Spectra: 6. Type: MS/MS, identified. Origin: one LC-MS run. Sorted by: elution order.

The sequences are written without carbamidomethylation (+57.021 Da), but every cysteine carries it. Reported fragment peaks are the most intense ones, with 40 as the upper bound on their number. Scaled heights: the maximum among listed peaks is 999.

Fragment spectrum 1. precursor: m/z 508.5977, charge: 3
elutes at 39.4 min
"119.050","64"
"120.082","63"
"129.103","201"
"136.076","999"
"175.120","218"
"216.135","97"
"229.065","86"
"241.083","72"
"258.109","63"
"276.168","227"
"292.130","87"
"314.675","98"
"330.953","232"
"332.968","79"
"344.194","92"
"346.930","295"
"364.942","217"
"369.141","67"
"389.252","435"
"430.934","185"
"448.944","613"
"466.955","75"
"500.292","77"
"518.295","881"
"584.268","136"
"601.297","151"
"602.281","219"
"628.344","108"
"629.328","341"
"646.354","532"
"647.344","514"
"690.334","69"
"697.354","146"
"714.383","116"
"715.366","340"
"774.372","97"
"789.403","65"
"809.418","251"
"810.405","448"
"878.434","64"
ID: SKQQ(+0.98)EIYQELTR 95%
Modified residues: deamidation on Q4
Formula: C65H106N18O24
Intensity explained: 58%
Bond coverage: 9 of 11
From protein: CD209 antigen (CD209, Q9NNX6)
Order taken from the database: S1-K2, Q4-E5
Fragment annotation: 136.076 (Y immonium) | 175.120 (y1) | 216.135 (b2) | 258.109 (internal QQ(+0.98)) | 276.168 (y2) | 292.130 (internal YQ) | 314.675 (y5-H2O^2) | 344.194 (b3) | 389.252 (y3) | 518.295 (y4) | 584.268 (b5-H2O) | 602.281 (b5) | 628.344 (y5-H2O) | 629.328 (y5-NH3) | 646.354 (y5) | 697.354 (b6-H2O) | 715.366 (b6) | 809.418 (y6) | 878.434 (b7)

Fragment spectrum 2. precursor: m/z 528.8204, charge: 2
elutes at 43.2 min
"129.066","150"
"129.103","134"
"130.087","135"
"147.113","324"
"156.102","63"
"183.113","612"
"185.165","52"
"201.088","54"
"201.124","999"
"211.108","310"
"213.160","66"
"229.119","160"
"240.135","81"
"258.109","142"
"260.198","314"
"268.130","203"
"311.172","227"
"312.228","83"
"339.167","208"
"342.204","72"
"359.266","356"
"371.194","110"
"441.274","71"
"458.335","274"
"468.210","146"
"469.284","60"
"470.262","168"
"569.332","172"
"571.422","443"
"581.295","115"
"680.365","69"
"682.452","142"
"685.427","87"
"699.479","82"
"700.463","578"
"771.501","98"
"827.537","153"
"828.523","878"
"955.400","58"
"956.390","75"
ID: EVGAQ(+0.98)LVVIK 99%
Modified residues: deamidation on Q5
Formula: C48H85N11O15
Intensity explained: 77%
Bond coverage: 8 of 9
From protein: CD209 antigen (CD209, Q9NNX6)
Order taken from the database: E1-V2
Fragment annotation: 129.066 (internal GA) | 129.103 (y1-H2O) | 130.087 (y1-NH3) | 147.113 (y1) | 185.165 (internal LV-CO) | 201.088 (internal AQ(+0.98)) | 201.124 (a2) | 211.108 (b2-H2O) | 213.160 (internal LV) | 229.119 (b2) | 258.109 (internal GAQ(+0.98)) | 260.198 (y2) | 268.130 (b3-H2O) | 312.228 (internal LVV) | 339.167 (b4-H2O) | 342.204 (internal Q(+0.98)LV) | 359.266 (y3) | 371.194 (internal GAQ(+0.98)L) | 441.274 (internal Q(+0.98)LVV) | 458.335 (y4) | 468.210 (b5-H2O) | 571.422 (y5) | 581.295 (b6-H2O) | 680.365 (b7-H2O) | 700.463 (y6) | 771.501 (y7) | 828.523 (y8)

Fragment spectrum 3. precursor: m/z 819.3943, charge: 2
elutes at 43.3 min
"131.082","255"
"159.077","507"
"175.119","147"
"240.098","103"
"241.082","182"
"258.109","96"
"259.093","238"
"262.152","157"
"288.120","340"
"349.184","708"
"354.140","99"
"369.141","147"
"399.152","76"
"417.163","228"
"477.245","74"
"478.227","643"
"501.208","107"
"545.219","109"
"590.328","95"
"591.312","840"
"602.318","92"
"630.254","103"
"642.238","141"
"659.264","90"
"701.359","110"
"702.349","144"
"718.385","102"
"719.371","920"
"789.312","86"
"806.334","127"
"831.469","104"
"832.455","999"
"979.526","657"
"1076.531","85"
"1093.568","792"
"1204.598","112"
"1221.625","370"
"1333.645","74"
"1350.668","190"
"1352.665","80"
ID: SAEEQNFLQLQ(+0.98)SSR 98%
Modified residues: deamidation on Q11
Formula: C68H108N20O27
Intensity explained: 90%
Bond coverage: 12 of 13
From protein: CD209 antigen (CD209, Q9NNX6)
Order taken from the database: S1-A2
Fragment annotation: 131.082 (a2) | 159.077 (b2) | 175.119 (y1) | 240.098 (internal EQ-H2O) | 241.082 (internal EE-H2O) | 258.109 (internal EQ) | 259.093 (internal EE) | 262.152 (y2) | 288.120 (b3) | 349.184 (y3) | 399.152 (b4-H2O) | 417.163 (b4) | 478.227 (y4) | 545.219 (b5) | 591.312 (y5) | 642.238 (b6-NH3) | 659.264 (b6) | 701.359 (y6-H2O) | 702.349 (y6-NH3) | 719.371 (y6) | 789.312 (b7-NH3) | 806.334 (b7) | 832.455 (y7) | 979.526 (y8) | 1076.531 (y9-NH3) | 1093.568 (y9) | 1204.598 (y10-NH3) | 1221.625 (y10) | 1333.645 (y11-NH3) | 1350.668 (y11)

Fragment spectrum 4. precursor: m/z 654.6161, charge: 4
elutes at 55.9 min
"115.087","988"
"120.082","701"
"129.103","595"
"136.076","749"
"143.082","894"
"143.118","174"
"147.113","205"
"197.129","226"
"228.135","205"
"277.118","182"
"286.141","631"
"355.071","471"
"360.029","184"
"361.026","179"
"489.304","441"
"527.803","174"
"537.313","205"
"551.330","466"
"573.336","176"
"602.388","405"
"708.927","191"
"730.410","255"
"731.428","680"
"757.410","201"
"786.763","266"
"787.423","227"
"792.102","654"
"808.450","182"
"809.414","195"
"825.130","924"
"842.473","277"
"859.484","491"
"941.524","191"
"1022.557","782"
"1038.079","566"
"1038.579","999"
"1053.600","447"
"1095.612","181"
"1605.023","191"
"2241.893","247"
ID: AAVGELPEKSKLQEIYQELTQLK 90%
Modified residues: none
Formula: C117H195N29O38
Intensity explained: 65%
Bond coverage: 9 of 22
From protein: C-type lectin domain family 4 member M (CLEC4M, Q9H2X3)
Order taken from the database: G4-L6, P7-I15, T20-L22
Fragment annotation: 115.087 (a2) | 129.103 (y1-H2O) | 136.076 (Y immonium) | 143.082 (b2) | 147.113 (y1) | 228.135 (internal AVG) | 286.141 (internal VGE) | 489.304 (y4) | 602.388 (y5) | 731.428 (y6) | 792.102 (y20^3) | 808.450 (y13-H2O^2) | 825.130 (y21^3) | 842.473 (y7-NH3) | 859.484 (y7) | 1022.557 (y8) | 1038.079 (y17^2) | 1038.579 (y17^2 M+1)

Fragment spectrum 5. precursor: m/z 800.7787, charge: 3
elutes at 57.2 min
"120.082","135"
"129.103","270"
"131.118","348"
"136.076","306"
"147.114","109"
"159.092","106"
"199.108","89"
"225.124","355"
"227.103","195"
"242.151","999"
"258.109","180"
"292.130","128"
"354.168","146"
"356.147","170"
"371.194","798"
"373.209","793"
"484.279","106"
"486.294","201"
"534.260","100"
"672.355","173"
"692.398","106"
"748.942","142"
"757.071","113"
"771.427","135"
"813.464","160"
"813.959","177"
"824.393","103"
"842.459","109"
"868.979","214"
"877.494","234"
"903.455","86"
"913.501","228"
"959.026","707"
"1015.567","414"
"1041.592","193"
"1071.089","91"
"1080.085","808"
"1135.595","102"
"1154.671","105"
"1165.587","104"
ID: LQEIYQELTQLKAAVGELPEK 99%
Modified residues: none
Formula: C108H178N26O35
Intensity explained: 88%
Bond coverage: 16 of 20
Order taken from the database: L1-Q2, T9-Q10, G16-E17, P19-E20
Fragment annotation: 129.103 (y1-H2O) | 136.076 (Y immonium) | 147.114 (y1) | 199.108 (internal PE-CO) | 225.124 (b2-NH3) | 227.103 (internal PE) | 242.151 (b2) | 258.109 (internal QE) | 292.130 (internal YQ) | 354.168 (b3-NH3) | 371.194 (b3) | 373.209 (y3) | 484.279 (b4) | 486.294 (y4) | 534.260 (internal QEIY) | 672.355 (y6) | 692.398 (y13^2) | 748.942 (y14^2) | 771.427 (y7) | 813.464 (y15^2) | 813.959 (y15^2 M+1) | 842.459 (y8) | 868.979 (y16-NH3^2) | 877.494 (y16^2) | 913.501 (y9) | 959.026 (y17^2) | 1015.567 (y18^2) | 1041.592 (y10) | 1071.089 (y19-H2O^2) | 1080.085 (y19^2) | 1135.595 (y20-NH3^2) | 1154.671 (y11)

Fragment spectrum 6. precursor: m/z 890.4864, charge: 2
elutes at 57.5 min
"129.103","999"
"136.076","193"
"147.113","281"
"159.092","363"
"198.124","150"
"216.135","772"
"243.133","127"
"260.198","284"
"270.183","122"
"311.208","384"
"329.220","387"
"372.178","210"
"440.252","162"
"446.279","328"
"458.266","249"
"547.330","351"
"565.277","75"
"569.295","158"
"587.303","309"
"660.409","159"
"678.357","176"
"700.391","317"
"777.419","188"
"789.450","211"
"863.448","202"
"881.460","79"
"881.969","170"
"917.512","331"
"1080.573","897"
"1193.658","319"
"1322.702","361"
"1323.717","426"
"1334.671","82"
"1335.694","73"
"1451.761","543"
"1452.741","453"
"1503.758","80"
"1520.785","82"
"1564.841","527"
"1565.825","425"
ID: SKLQ(+0.98)EIYQELTWLK 99%
Modified residues: deamidation on Q4
Formula: C83H130N18O25
Intensity explained: 87%
Bond coverage: 12 of 13
From protein: CD209 antigen (CD209, Q9NNX6)
Order taken from the database: S1-K2
Fragment annotation: 129.103 (y1-H2O) | 136.076 (Y immonium) | 147.113 (y1) | 159.092 (W immonium) | 198.124 (b2-H2O) | 216.135 (b2) | 243.133 (internal LQ(+0.98)) | 260.198 (y2) | 311.208 (b3-H2O) | 329.220 (b3) | 372.178 (internal LQ(+0.98)E) | 440.252 (b4-H2O) | 446.279 (y3) | 458.266 (b4) | 547.330 (y4) | 569.295 (b5-H2O) | 587.303 (b5) | 660.409 (y5) | 700.391 (b6) | 789.450 (y6) | 863.448 (b7) | 881.969 (precursor-NH3^2) | 917.512 (y7) | 1080.573 (y8) | 1193.658 (y9) | 1322.702 (y10) | 1323.717 (y10 M+1) | 1334.671 (b11) | 1451.761 (y11) | 1503.758 (b12-NH3) | 1520.785 (b12) | 1564.841 (y12)

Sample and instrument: Sampled organism(s): Homo sapiens. The digesting enzyme was trypsin. The fragmentation method was HCD.